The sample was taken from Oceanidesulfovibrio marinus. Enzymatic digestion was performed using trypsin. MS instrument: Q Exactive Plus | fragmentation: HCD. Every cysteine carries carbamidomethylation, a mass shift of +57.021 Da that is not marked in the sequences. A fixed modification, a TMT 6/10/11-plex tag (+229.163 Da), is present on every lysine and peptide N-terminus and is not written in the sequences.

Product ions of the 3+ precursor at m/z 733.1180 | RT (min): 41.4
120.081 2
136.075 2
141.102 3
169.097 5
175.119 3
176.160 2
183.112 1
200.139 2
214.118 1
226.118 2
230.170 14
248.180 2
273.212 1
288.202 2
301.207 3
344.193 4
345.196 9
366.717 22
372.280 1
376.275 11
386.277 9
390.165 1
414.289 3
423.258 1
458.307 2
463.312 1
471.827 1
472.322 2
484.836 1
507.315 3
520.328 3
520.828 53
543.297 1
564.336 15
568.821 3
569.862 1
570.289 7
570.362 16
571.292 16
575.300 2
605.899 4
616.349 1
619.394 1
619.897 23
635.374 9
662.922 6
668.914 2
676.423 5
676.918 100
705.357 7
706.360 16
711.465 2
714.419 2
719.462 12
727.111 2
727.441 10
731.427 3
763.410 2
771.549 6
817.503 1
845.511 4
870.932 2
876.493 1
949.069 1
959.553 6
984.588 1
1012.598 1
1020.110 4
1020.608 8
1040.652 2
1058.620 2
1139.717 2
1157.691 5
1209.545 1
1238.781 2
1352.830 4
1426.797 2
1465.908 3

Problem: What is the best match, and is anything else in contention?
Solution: ALKPGDVVNIPAGMK (99%)

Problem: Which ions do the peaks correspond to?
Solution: 376.275 [y1] | 507.315 [y2] | 564.336 [y3] | 635.374 [y4] | 366.717 [y5^2] | 845.511 [y6] | 423.258 [y6^2] | 959.553 [y7] | 1058.620 [y8] | 1157.691 [y9] | 1426.797 [y12] | 949.069 [y14^2] | 301.207 [b1] | 414.289 [b2] | 771.549 [b3] | 386.277 [b3^2] | 463.312 [b5^2] | 1040.652 [b6] | 520.828 [b6^2] | 1139.717 [b7] | 570.362 [b7^2] | 1238.781 [b8] | 619.897 [b8^2] | 1352.830 [b9] | 676.918 [b9^2] | 1465.908 [b10] | 817.503 [b12^2] | 273.212 [a1] | 727.111 [precursor-18^3] | 727.441 [precursor-17^3] | 141.102 [int(PA-28)] | 169.097 [int(PA)] | 214.118 [int(VN)] | 226.118 [int(PAG)] | 230.170 [whole tag]

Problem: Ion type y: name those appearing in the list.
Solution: y1, y2, y3, y4, y5, y6, y7, y8, y9, y12 and y14.

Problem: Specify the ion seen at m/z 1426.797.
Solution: The peak at m/z 1426.797 comes from y12, that is, the last 12 residues (PGDVVNIPAGMK), charge 1+.

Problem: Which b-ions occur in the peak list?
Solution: b1, b2, b3, b5, b6, b7, b8, b9, b10 and b12.